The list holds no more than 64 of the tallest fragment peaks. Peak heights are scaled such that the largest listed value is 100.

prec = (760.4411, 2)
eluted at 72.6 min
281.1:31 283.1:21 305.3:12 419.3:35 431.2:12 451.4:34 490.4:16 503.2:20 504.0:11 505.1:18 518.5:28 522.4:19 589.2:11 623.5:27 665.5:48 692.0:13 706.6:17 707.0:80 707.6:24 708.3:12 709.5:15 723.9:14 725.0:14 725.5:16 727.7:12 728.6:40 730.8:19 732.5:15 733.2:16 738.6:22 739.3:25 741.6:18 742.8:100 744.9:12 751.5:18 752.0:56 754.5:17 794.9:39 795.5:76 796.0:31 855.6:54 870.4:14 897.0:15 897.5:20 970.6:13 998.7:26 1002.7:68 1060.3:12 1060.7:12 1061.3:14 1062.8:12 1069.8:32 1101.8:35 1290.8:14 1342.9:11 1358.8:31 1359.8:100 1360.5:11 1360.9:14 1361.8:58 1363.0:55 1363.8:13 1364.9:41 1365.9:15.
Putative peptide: [TMTpro]-NVFTMTAK[TMTpro] (very strong)
Modified residues: a TMTpro tag on the N-terminus and a TMTpro tag on K8
Molecular formula: C56[13C]14H116N12[15N]4O18S
Theoretical neutral mass: 1518.8725 Da
Error: -3.2 ppm
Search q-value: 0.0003
Protein match: Small ribosomal subunit protein uS5m (MRPS5, P82675)
Neutral mass: 1518.868 Da
Assigned peaks: 419.3 b1, 451.4 y1, 490.4 a2, 518.5 b2, 522.4 y2, 623.5 y3, 665.5 b3, 738.6 a4, 751.5 parent-H2O++, 754.5 y4, 855.6 y5, 897.5 b5, 970.6 a6, 998.7 b6, 1002.7 y6, 1069.8 b7, 1101.8 y7

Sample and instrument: The sample was prepared from Homo sapiens. The sample: material: cultured cells; extract: OOPS interface (RNA-bound proteins); mixed conditions: mesothelioma patient-derived cell lines 7T, 8T, 13T and healthy primary control cells. Protease used: trypsin. Spectra were recorded on Orbitrap Fusion Lumos using CID fragmentation. Expect fragment mass errors of up to 0.5 m/z.